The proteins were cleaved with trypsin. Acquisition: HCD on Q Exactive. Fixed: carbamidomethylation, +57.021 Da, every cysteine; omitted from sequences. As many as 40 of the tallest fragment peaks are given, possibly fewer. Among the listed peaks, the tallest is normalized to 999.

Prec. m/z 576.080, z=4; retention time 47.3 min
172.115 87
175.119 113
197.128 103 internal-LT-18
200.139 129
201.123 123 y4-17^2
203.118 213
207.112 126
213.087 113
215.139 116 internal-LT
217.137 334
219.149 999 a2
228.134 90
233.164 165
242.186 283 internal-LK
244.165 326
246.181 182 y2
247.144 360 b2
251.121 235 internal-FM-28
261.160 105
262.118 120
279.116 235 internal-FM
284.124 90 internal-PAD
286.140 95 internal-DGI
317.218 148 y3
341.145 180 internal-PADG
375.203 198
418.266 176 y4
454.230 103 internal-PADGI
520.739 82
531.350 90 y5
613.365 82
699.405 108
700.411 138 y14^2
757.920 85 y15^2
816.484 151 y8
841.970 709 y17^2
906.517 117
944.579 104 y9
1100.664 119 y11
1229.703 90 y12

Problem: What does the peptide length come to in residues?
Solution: It has 22 residues.

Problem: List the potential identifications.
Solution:
* VFMLKPADGIEGVKDAVLTAVK, secure, 99%

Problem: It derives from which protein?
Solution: Hydrolyase, tartrate alpha subunit/fumarate domain protein, Fe-S type (ttdA_1, C7GCI7), residues 156 to 177.

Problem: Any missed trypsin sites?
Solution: Number missed: 1, directly after K14.

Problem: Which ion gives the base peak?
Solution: m/z 219.149 is assigned as a2, that is, the first 2 residues (VF), charge 1+, minus CO.

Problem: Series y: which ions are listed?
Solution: y2, y3, y4, y5, y8, y9, y11, y12, y14, y15 and y17.